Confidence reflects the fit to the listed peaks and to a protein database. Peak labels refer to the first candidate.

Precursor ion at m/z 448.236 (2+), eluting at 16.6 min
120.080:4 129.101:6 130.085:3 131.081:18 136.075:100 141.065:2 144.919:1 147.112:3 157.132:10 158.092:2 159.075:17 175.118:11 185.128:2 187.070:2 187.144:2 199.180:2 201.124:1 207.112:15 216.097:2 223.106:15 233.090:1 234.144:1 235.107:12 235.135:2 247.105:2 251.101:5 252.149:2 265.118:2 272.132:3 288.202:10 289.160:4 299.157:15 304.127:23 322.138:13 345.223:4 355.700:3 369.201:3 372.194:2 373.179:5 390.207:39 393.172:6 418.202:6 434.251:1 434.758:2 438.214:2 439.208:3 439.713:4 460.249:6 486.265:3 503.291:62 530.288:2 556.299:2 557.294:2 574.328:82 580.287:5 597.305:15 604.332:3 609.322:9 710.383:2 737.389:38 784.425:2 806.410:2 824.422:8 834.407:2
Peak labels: 175.118 -> y1 +R, 289.160 -> y2 +N, 390.207 -> y3 +T, 503.291 -> y4 +I, 252.149 -> y4^2, 574.328 -> y5 +A, 737.389 -> y6 +Y, 369.201 -> y6^2, 824.422 -> y7 +S, 159.075 -> b2 +AS, 322.138 -> b3 +Y, 393.172 -> b4 +A, 158.092 -> y1-NH3, 272.132 -> y2-NH3, 372.194 -> y3-H2O, 373.179 -> y3-NH3, 486.265 -> y4-NH3, 806.410 -> y7-H2O, 141.065 -> b2-H2O, 304.127 -> b3-H2O, 131.081 -> a2, 157.132 -> internal-AI-CO, 185.128 -> internal-AI, 207.112 -> internal-YA-CO, 216.097 -> internal-TN, 223.106 -> internal-SY-CO, 233.090 -> internal-SY-H2O, 235.107 -> internal-YA, 251.101 -> internal-SY, 136.075 -> Imm-Y
Peptide candidates:
- ASYAITNR (confidence 99%)
Mods: none | Explained intensity: 80% | Bond coverage: 7 of 7 | Protein match: Condensin complex subunit capg-1 (capg-1, G5EFJ4) | Position in protein: 856-863 | Observed mass: 894.457 Da | Residues the ladder does not order: none

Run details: Derived from Caenorhabditis elegans. The proteins were cleaved with trypsin. Spectra were acquired by HCD fragmentation; the instrument was Orbitrap Exploris 480.